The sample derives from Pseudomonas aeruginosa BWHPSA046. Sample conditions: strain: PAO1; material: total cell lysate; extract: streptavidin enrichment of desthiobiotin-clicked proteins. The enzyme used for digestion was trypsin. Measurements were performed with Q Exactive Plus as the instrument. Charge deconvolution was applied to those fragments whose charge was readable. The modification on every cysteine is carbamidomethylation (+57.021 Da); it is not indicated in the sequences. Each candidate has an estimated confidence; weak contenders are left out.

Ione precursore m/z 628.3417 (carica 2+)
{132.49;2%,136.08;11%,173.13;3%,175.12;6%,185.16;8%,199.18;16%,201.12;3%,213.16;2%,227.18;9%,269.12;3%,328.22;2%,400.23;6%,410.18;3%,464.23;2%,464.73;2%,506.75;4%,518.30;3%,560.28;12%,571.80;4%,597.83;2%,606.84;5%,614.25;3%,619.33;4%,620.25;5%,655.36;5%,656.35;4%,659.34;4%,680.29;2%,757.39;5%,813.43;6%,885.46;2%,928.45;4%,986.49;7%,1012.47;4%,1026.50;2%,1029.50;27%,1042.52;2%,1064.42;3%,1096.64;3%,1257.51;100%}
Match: ILTDSAHTK[+43.0058]AR
Probability correct: 0.85
PTMs: carbamylation on K9
Theoretical neutral mass: 1254.6680 Da
Explained intensity: 32%
Backbone bonds with an ion: 7 of 10
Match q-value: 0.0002
From protein: Aspartokinase (lysC, O69077)
Location: 102-112
Organism: Pseudomonas aeruginosa
Precursor neutral mass: 1254.669 Da
Peak annotations:
* 175.12 = y1
* 518.30 = y4
* 655.36 = y5
* 813.43 = y7
* 928.45 = y8
* 464.73 = y8²⁺
* 1029.50 = y9
* 571.80 = y10²⁺
* 227.18 = b2
* 328.22 = b3
* 400.23 = y3-NH3
* 506.75 = y9-NH3²⁺
* 199.18 = a2
* 619.33 = parent-H2O²⁺